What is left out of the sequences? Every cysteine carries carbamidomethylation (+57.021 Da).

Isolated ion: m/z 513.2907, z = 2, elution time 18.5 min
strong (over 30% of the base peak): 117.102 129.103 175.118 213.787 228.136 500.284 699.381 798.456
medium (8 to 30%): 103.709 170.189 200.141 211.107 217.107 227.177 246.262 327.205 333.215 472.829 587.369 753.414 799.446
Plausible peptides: {"VQVAQPIDR": 0.99}
Modifications: none | Molecular formula: C44H76N14O14 | Theoretical neutral mass: 1024.5665 Da | Precursor error: +0.3 ppm | Explained intensity: 50% | Backbone bonds with an ion: 4 of 8 | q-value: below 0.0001 | Protein: Chromosome partition protein Smc (smc, P9WGF3) | Order not fixed by the main ion series: V1-Q2, A4-Q5, P6-D8
Assignments:
| m/z | ion |
|---|---|
| 175.12 | y1 |
| 500.28 | y4 |
| 699.38 | y6 |
| 798.46 | y7 |
| 228.14 | b2 |
| 327.21 | b3 |
| 211.11 | b2-NH3 |
| 200.14 | a2 |

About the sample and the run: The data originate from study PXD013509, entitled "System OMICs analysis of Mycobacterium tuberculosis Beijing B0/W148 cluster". The sample was obtained from Mycobacterium tuberculosis. Sample conditions: material: cells; medium: Middlebrook 7H9 with OADC; extract: whole-cell lysate, in-gel trypsin digest. Proteolysis: trypsin. The instrument in this experiment was Q Exactive.